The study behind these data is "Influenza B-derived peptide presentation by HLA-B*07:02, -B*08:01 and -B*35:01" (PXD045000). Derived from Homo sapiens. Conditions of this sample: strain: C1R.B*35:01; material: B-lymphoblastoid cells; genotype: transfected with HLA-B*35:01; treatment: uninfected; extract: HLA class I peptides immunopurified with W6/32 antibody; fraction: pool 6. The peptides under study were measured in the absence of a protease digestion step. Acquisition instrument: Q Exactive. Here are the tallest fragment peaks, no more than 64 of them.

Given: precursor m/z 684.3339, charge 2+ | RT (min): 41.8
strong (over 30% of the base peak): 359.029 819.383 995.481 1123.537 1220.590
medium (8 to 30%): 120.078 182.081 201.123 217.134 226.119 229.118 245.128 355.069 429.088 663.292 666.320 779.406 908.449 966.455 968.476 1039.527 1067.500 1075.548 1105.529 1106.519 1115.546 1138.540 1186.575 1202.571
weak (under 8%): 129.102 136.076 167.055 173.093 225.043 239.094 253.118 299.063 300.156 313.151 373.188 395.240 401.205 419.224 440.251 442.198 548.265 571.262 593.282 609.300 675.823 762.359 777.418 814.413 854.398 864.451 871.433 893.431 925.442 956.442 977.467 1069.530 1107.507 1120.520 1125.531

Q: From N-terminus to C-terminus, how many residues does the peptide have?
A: It contains 12 residues.

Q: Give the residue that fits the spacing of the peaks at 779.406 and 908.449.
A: The gap amounts to 129.043; the matching residue is glutamate (E) at residue mass 129.043.

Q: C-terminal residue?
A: Y = tyrosine.

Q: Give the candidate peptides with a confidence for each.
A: FPQSELGRAEAY [firm, 99%]

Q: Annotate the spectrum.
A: imm. Y = 136.076, y1 = 182.081, a2 = 217.134, int PQ = 226.119, b2 = 245.128, y2 = 253.118, int ELG = 300.156, int PQS = 313.151, b3 = 373.188, y5 = 609.300, y6 = 666.320, prec-NH3 2+ = 675.823, y7 = 779.406, y8 = 908.449, y9-H2O = 977.467, y9 = 995.481, y10-H2O = 1105.529, y10-NH3 = 1106.519, b10 = 1115.546, y10 = 1123.537, b11 = 1186.575, y11-H2O = 1202.571, y11 = 1220.590

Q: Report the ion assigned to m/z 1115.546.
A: Peak at m/z 1115.546, assigned b10: the first 10 residues (FPQSELGRAE), charge 1+.